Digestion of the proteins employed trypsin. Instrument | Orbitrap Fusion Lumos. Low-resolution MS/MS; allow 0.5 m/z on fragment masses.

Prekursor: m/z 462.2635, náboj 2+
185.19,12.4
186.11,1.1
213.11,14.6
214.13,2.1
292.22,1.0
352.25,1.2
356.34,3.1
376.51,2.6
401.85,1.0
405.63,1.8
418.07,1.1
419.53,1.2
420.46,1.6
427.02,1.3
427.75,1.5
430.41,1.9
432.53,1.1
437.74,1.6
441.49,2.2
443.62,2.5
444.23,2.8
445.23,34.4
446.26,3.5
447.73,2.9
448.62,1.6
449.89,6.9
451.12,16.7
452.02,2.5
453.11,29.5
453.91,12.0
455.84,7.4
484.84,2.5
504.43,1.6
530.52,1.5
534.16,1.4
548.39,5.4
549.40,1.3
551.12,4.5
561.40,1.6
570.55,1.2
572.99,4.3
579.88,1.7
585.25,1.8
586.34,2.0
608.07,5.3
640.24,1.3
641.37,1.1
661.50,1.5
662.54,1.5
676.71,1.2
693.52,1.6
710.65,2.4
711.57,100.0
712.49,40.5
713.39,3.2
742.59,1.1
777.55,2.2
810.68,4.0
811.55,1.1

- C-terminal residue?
  K (lysine).

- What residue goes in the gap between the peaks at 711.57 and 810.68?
  For a gap of 99.11, the match is valine (V), with residue mass 99.07.

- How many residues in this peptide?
  8 amino acid residues.

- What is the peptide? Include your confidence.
  #1 LVYQTATK (99%)

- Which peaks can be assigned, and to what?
  548.39 y5, 711.57 y6, 356.34 y6(2+), 810.68 y7, 213.11 b2, 376.51 b3, 777.55 b7, 185.19 a2, 453.11 parent-18(2+), 549.40 y5 M+1, 712.49 y6 M+1, 811.55 y7 M+1

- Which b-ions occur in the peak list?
  b2, b3 and b7.

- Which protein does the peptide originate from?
  Ribosomal protein L34 (SELMODRAFT_113433, D8SC41), residues 30 to 37.

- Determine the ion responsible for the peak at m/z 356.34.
  The ion at m/z 356.34 is y6(2+), corresponding to the last 6 residues (YQTATK), charge 2+.